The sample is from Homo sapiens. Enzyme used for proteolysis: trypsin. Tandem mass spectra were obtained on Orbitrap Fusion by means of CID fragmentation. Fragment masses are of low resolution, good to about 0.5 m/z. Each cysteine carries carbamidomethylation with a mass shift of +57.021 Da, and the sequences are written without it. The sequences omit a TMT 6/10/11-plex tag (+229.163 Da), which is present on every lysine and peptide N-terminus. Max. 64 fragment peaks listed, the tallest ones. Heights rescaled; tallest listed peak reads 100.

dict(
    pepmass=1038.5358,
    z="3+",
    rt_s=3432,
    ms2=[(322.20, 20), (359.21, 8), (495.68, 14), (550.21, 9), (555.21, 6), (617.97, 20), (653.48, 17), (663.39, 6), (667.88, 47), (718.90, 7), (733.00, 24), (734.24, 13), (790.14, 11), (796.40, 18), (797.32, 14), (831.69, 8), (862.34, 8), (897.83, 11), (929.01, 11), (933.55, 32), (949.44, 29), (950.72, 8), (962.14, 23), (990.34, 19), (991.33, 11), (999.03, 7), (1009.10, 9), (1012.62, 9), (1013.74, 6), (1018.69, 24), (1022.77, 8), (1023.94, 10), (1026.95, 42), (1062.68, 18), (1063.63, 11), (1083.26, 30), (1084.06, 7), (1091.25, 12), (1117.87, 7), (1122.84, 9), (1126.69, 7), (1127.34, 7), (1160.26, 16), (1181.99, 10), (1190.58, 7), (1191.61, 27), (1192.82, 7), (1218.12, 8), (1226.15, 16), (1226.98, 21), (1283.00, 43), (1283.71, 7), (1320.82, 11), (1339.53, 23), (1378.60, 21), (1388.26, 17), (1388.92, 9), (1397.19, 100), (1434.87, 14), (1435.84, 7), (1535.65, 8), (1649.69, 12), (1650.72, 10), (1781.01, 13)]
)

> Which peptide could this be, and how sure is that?
EPVIQHGPFVMNTNEEISQAILDFR
Conf.: confident
Other possibilities: n/a

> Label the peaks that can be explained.
322.20 [y2 +FR], 550.21 [y4 +LD], 663.39 [y5 +I], 862.34 [y7 +QA], 949.44 [y8 +S], 1191.61 [y10 +EI], 1320.82 [y11 +E], 1434.87 [y12 +N], 1535.65 [y13 +T], 1649.69 [y14 +N], 1781.01 [y15 +M], 1091.25 [y19^2], 1378.60 [y24^2], 359.21 [b1 +E], 555.21 [b3 +PV], 796.40 [b5 +IQ], 933.55 [b6 +H], 990.34 [b7 +G], 495.68 [b7^2], 617.97 [b9^2 +PF], 733.00 [b11^2 +VM], 790.14 [b12^2 +N], 897.83 [b14^2 +TN], 962.14 [b15^2 +E], 1026.95 [b16^2 +E], 1083.26 [b17^2 +I], 1126.69 [b18^2 +S], 1190.58 [b19^2 +Q], 1226.15 [b20^2 +A], 1283.00 [b21^2 +I], 1339.53 [b22^2 +L], 1397.19 [b23^2 +D], 831.69 [b13-18^2], 1062.68 [y9 or y18^2], 991.33 [b7+i], 1435.84 [y12+i], 1650.72 [y14+i]

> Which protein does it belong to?
Pirin (PIR, O00625), residues 248 to 272.

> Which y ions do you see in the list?
y2, y4, y5, y7, y8, y10, y11, y12, y13, y14, y15, y19 and y24.